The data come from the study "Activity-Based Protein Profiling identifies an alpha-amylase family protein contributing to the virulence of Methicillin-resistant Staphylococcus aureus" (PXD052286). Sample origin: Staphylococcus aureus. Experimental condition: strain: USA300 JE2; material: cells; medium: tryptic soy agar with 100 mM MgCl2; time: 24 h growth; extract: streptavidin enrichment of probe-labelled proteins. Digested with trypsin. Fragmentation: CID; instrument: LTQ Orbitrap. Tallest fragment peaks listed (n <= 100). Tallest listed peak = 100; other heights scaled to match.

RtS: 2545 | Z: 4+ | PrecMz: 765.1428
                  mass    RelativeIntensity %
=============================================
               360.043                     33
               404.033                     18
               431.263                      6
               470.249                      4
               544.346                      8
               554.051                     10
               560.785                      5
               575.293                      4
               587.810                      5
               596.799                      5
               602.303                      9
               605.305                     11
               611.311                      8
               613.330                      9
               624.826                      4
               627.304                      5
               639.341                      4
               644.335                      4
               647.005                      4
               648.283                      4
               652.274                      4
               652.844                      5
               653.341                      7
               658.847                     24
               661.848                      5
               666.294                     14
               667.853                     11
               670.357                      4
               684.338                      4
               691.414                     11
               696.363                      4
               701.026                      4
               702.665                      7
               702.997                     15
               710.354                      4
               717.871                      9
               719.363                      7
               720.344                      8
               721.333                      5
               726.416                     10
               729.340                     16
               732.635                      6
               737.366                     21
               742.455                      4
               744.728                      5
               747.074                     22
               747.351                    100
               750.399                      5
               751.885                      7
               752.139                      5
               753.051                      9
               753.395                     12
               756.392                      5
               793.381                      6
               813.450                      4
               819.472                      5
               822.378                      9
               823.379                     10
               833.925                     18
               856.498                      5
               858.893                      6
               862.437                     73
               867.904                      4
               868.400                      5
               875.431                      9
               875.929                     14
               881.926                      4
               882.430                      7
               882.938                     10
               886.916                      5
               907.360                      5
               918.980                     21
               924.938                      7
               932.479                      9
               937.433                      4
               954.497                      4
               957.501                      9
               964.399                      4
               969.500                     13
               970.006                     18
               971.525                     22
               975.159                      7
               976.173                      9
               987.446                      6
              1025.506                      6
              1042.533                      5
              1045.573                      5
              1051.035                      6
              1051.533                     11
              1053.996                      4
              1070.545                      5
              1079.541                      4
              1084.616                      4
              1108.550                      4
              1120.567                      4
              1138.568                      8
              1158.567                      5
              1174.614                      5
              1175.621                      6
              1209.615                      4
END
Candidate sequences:
1. RDDIIISSGYTIGPFEVEDALTNHPAVK | 90%
Modifications: none | Formula: C136H213N35O45 | Theoretical neutral mass: 3056.5455 Da | Mass error: -1.1 ppm | Cleavages seen: 11 of 27 | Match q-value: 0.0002 | Precursor neutral mass: 3056.542 Da | Residues the ladder does not order: R1-I5, P14-E16, E18-K28
Matched peaks: y16^2 at 862.437, b12-18^2 at 658.847, y17^2 at 918.980, y18^2 iso1 at 970.006, y15^2 at 833.925, y18^2 at 969.500, b12^2 at 667.853, y19^2 iso1 at 1051.533, b16^2 at 882.938, b6 at 726.416, b11-18^2 at 602.303, b5 at 613.330, b17^2 at 932.479, b9 at 957.501, b11^2 at 611.311, y19^2 at 1051.035, y20-18^2 at 1070.545, b10^2 at 560.785, y19^3 at 701.026, b7 at 813.450, y16^3 at 575.293, b10 at 1120.567, y20^2 at 1079.541, b9-18^2 at 470.249, b13^2 at 696.363